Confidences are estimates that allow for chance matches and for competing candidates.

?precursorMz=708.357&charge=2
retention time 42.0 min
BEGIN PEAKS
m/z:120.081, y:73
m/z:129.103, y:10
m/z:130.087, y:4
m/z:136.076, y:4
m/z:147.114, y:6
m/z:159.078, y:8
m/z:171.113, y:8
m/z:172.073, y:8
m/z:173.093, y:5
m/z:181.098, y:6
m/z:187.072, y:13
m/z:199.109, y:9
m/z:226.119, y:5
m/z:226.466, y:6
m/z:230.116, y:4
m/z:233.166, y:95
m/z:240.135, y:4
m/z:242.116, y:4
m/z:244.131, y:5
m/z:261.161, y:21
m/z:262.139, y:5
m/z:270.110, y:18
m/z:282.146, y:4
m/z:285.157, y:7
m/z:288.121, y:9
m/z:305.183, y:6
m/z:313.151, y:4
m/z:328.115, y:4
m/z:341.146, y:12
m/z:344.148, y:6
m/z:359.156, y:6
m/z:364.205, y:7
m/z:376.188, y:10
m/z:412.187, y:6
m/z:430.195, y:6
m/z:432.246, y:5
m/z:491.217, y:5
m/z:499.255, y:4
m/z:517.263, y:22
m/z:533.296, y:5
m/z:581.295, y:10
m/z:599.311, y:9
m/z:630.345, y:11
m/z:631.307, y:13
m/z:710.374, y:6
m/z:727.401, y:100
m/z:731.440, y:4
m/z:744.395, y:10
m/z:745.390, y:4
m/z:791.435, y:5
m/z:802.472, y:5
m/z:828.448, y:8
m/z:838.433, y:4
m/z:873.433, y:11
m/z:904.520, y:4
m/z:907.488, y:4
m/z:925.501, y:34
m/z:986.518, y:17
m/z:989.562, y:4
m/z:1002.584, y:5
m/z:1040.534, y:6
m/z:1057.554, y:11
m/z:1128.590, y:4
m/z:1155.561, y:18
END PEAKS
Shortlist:
1. DATAALEINPDSAK 0.50
2. DATAALELNPDSAK 0.50
Neutral mass: 1414.699 Da
Matched peaks for the first candidate:
ion	m/z
y1-H2O	129.103
y1-NH3	130.087
y1	147.114
a2	159.078
b2	187.072
ATA-H2O internal	226.119
ATA internal	244.131
b3-H2O	270.110
b3	288.121
y3	305.183
b4-H2O	341.146
b4	359.156
b5-H2O	412.187
b5	430.195
y5-H2O	499.255
y5	517.263
y6	631.307
y7	744.395
y8	873.433
y9	986.518
y10-NH3	1040.534
y10	1057.554
y11	1128.590

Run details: Digestion of the proteins employed trypsin. Precursors were fragmented using HCD.